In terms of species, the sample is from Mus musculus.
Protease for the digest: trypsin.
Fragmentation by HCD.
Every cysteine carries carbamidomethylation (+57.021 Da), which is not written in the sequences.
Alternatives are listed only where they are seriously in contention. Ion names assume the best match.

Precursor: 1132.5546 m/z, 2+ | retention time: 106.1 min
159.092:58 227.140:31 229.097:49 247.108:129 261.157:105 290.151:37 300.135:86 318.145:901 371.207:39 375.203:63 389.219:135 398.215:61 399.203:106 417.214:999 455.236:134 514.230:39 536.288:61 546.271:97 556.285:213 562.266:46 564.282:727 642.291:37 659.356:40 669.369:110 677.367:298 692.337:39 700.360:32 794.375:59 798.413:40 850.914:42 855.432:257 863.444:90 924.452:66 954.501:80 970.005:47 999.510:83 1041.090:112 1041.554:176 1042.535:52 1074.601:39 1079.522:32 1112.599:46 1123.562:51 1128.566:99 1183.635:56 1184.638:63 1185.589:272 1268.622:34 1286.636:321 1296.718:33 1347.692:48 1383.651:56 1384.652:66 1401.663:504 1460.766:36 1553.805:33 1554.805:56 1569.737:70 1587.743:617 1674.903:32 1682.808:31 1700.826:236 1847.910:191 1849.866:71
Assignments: 261.157 = y2 +NK, 398.215 = y3 +H, 455.236 = y4 +G, 556.285 = y5 +T, 669.369 = y6 +I, 798.413 = y7 +E, 855.432 = y8 +G, 954.501 = y9 +V, 1128.566 = y11 +SS, 1185.589 = y12 +G, 1286.636 = y13 +T, 1401.663 = y14 +D, 1587.743 = y15 +W, 794.375 = y15²⁺, 1700.826 = y16 +L, 850.914 = y16²⁺, 1847.910 = y17 +F, 924.452 = y17²⁺, 247.108 = b2 +(+42.01)-FG, 318.145 = b3 +A, 417.214 = b4 +V, 564.282 = b5 +F, 677.367 = b6 +L, 863.444 = b7 +W, 1079.522 = b9 +DT, 1268.622 = y13-H2O, 1383.651 = y14-H2O, 1569.737 = y15-H2O, 1682.808 = y16-H2O, 229.097 = b2-H2O, 300.135 = b3-H2O, 399.203 = b4-H2O, 546.271 = b5-H2O, 659.356 = b6-H2O, 290.151 = a3, 389.219 = a4, 536.288 = a5, 375.203 = internal-GAVF, 562.266 = internal-FLWD, 159.092 = Imm-W, 1384.652 = y14-H2O isotope
Putative peptide: (+42.01)-FGAVFLWDTGSSVGEITGHNK - moderate, 80%
Neutral mass: 2263.095 Da